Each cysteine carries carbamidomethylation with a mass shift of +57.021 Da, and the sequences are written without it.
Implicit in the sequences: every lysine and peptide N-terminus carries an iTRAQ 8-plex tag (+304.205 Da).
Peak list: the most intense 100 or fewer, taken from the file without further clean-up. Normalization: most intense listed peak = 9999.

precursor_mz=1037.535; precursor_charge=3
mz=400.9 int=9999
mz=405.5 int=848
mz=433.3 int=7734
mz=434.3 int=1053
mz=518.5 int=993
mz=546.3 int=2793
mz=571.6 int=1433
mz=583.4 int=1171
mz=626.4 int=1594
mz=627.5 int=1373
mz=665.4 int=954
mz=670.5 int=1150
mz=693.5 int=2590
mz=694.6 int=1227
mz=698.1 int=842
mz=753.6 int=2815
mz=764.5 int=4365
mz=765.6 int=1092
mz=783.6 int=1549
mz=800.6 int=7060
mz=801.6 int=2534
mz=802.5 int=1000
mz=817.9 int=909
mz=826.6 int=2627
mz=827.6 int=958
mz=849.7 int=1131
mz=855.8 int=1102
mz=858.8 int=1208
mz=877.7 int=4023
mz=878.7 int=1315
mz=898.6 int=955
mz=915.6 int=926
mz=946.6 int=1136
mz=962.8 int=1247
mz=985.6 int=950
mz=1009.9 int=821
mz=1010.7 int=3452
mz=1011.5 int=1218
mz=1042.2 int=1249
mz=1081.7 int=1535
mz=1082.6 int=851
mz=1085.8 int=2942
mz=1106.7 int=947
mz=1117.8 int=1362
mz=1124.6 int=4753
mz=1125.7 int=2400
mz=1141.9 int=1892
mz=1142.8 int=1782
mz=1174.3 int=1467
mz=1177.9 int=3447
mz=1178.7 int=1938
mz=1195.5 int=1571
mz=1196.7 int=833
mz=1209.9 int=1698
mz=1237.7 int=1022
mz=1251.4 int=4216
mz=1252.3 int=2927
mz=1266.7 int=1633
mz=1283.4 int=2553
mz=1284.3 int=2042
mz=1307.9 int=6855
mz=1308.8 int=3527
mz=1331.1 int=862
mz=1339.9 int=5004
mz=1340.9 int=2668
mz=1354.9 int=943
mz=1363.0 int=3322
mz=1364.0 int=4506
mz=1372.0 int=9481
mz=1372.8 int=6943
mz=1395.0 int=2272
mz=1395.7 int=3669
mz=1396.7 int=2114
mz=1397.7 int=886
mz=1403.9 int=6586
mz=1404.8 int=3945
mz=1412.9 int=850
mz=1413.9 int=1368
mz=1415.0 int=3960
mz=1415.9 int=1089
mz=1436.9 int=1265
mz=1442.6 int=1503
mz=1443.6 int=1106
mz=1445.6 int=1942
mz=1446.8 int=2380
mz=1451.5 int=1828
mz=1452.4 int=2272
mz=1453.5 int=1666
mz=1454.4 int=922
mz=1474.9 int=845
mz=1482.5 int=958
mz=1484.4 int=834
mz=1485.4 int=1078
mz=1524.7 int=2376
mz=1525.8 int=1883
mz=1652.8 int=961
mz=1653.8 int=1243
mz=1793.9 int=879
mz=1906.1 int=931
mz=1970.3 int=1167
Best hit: QLFALSCAAEEQGM[Oxidation]LPEDLSGVIRR [high, 99%]
Mods: oxidation on M14
Theoretical neutral mass: 3109.5843 Da
Bond coverage: 13 of 24
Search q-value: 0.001
Protein: Guanine nucleotide-binding protein G(i) subunit alpha-2 (Gnai2, P04897)
Location: 106-130
Neutral mass: 3109.583 Da
Peak assignments: y7^2 400.9, b1 433.3, b1 iso1 434.3, b2 546.3, y10^2 571.6, y5-NH3 583.4, a3 665.4, b3 693.5, b3 iso1 694.6, b4 764.5, b4 iso1 765.6, y7 800.6, y7 iso1 801.6, b12-H2O^2 817.9, b13^2 or y23^3 855.8, b5 877.7, b5 iso1 878.7, y8 915.6, b6-H2O 946.6, b7-H2O 1106.7, y20^2 1117.8, b7 1124.6, b7 iso1 1125.7, y21^2 1174.3, y22^2 1209.9, y11-NH3 1237.7, b9 1266.7, y23^2 1283.4, y24^2 1339.9, b10 1395.7, b10 iso1 1396.7, b11 1524.7, b11 iso1 1525.8, b12 1652.8

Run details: Derived from Rattus rattus. Sample conditions: material: INS-1E insulinoma cells; strain: INS-1E. Cleaved with trypsin. Tandem mass spectra were obtained on LTQ Orbitrap Velos by means of CID fragmentation. Fragment masses are of low resolution, good to about 0.5 m/z.